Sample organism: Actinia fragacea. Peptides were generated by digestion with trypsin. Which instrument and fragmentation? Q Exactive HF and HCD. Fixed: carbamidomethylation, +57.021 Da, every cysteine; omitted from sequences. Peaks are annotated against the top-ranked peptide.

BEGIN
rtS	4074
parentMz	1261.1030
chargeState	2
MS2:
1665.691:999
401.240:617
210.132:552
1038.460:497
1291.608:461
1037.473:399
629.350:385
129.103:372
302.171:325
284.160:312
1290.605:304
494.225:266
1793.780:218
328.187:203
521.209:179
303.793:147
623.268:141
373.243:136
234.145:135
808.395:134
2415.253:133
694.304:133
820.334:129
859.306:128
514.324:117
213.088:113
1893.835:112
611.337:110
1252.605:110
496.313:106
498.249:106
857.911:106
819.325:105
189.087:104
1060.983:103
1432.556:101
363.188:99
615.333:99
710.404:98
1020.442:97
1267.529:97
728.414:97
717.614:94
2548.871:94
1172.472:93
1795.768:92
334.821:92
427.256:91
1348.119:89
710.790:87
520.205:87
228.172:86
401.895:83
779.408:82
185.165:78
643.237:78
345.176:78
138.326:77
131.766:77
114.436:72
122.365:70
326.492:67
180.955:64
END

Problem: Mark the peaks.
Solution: y2 234.145; y3 363.188; y4 494.225; y5 623.268; y6 694.304; y11 1267.529; y14 1665.691; y15 1793.780; y18²⁺ 1060.983; b2 189.087; b3 302.171; b4 401.240; b5 514.324; b6 629.350; b7 728.414; b15²⁺ 857.911; y1-H2O 129.103; y3-H2O 345.176; b3-H2O 284.160; b5-H2O 496.313; b6-H2O 611.337; b7-H2O 710.404; a4 373.243; precursor-NH3²⁺ 1252.605; int(VK) 228.172; int(VLD) 328.187; int(VLDV) 427.256; int(PWDDE) 643.237

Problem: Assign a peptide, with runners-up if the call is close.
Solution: STIVLDVKPWDDETDLAEMESK
Confidence: secure, 99%

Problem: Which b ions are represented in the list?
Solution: b2, b3, b4, b5, b6, b7 and b15.

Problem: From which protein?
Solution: Elongation factor 1-delta-like isoform X1 (LOC116290423, A0A6P8HL25, Actinia tenebrosa), residues 194 to 215.

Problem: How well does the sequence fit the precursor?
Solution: The computed m/z is 1261.1044; the error is therefore -1.1 ppm.